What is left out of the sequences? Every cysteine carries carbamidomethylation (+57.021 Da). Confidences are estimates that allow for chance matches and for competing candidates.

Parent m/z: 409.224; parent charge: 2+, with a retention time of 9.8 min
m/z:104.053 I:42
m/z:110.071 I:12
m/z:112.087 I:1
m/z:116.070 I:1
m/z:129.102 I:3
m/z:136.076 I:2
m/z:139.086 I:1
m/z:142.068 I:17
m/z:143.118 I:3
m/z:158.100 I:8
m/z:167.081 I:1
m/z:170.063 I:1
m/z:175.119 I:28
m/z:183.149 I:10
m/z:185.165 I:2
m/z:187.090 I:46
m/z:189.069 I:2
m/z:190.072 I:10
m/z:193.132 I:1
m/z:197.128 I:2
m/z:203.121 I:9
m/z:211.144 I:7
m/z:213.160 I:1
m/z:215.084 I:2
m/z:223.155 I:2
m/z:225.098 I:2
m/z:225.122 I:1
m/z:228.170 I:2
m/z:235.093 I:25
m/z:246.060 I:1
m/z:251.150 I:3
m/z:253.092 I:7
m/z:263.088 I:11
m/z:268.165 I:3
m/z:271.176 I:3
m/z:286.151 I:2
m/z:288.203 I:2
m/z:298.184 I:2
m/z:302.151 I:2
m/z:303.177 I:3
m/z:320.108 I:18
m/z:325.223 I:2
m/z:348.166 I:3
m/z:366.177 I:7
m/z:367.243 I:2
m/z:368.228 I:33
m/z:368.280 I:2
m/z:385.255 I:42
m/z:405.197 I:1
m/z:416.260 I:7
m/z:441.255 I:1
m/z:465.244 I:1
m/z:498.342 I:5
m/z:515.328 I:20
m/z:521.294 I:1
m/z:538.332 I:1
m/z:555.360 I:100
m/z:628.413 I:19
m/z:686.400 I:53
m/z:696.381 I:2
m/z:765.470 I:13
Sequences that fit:
1. MMGIPIR	0.99
Chemical formula: C35H64N10O8S2
Calculated monoisotopic mass: 816.4350 Da
Explained intensity: 63%
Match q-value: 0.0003
Observed mass: 816.433 Da
Order not shown by the fragments: none
Peak identities: 555.360 is y(5); 686.400 is y(6); 385.255 is y(3); 104.053 is imm. M; 368.228 is y(3)-NH3; 175.119 is y(1); 235.093 is a(2); 320.108 is b(3); 263.088 is b(2); 183.149 is internal-IP-CO; 211.144 is internal-IP; 498.342 is y(4); 271.176 is y(2)-NH3; 268.165 is internal-GIP; 367.243 is y(3)-H2O; 189.069 is internal-MG; 288.203 is y(2); 302.151 is internal-MGI; 538.332 is y(5)-NH3; 112.087 is imm. R-NH3

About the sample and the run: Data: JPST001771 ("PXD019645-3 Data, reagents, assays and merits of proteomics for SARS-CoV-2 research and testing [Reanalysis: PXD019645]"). Experimental condition: material: cells. enzyme=trypsin. Spectrometer: Orbitrap Fusion Lumos.